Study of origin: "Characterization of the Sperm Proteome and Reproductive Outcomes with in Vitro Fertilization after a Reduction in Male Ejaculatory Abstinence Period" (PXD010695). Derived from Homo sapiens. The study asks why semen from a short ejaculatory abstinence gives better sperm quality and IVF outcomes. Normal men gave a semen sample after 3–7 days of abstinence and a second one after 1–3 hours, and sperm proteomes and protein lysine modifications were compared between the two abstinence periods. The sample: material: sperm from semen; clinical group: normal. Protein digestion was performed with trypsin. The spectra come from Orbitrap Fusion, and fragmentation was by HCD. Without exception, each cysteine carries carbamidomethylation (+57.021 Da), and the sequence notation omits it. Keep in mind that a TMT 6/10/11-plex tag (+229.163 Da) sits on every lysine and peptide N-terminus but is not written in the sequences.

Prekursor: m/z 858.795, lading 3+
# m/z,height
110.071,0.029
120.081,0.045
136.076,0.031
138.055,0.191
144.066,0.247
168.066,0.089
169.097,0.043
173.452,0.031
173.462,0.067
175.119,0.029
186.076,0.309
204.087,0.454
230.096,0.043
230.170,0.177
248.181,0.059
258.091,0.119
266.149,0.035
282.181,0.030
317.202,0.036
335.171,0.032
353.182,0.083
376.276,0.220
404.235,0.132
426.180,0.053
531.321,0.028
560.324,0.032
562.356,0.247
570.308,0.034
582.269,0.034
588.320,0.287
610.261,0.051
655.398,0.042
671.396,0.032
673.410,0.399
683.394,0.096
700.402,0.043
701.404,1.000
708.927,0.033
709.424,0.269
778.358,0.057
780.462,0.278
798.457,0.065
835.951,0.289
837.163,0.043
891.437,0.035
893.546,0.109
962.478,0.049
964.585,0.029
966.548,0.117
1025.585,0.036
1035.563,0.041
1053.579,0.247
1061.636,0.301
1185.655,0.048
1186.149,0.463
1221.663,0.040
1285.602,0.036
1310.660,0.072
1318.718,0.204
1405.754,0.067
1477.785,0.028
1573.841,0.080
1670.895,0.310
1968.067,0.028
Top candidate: SSPSLPPASPCPALAFWK plus O-linked sugar of composition HexNAc1 (+203.079 Da), site not determined [90%]
Precursor neutral mass: 2573.363 Da
Fragment annotation:
120.08	imm. F
138.06	HexNAc fragment
144.07	HexNAc fragment
168.07	HexNAc-2H2O
169.10	internal PA
186.08	HexNAc-H2O
204.09	HexNAc
230.10	internal PC-CO
230.17	whole tag
258.09	internal PC
266.15	internal PPA
282.18	internal PAL
317.20	b1
353.18	internal PPAS
376.28	y1
404.24	b2
426.18	internal PCPA
531.32	y7++
560.32	a4
562.36	y2
570.31	b4-H2O
588.32	b4
673.41	a5
683.39	b5-H2O
701.40	b5
709.42	y3
780.46	y4
798.46	b6
835.95	y13++
893.55	y5
964.59	y6
966.55	b8
1025.59	a9
1035.56	b9-H2O
1053.58	b9
1061.64	y7
1186.15	Y0++
1221.66	y8
1310.66	b11
1318.72	y9
1405.75	y10
1573.84	y12
1670.90	y13
1968.07	y16